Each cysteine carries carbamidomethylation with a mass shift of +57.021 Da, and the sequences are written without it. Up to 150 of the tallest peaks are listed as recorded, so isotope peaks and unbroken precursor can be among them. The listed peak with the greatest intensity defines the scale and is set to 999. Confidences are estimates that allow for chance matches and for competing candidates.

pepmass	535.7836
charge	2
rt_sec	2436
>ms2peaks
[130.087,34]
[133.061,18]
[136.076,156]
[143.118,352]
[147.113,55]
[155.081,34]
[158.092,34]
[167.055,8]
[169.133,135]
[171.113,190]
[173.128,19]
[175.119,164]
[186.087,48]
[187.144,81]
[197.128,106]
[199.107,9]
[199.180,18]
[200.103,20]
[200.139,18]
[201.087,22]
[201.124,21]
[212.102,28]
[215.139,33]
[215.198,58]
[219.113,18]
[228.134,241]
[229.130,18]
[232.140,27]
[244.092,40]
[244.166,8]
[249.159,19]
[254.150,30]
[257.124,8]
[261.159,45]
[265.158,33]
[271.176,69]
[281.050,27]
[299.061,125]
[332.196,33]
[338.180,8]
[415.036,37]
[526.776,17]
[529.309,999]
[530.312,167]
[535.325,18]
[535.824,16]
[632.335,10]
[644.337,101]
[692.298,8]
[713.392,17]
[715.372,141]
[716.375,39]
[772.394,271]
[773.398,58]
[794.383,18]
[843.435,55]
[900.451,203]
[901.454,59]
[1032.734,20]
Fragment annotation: 143.118: a2 | 158.092: y1-NH3 | 171.113: b2 | 175.119: y1 | 186.087: int GAG | 200.103: int AGA | 200.139: a3 | 228.134: b3 | 232.140: y2 | 244.092: int GAD | 257.124: int GAGA | 338.180: b5-H2O | 526.776: precursor-H2O++ | 529.309: y5 | 530.312: y5 M+1 | 644.337: y6 | 715.372: y7 | 716.375: y7 M+1 | 772.394: y8 | 773.398: y8 M+1 | 843.435: y9 | 900.451: y10 | 901.454: y10 M+1
Best match: GLGAGADP(+15.99)AIGR (likely)

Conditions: Proteins were cut into peptides with trypsin. The instrument used was Q Exactive.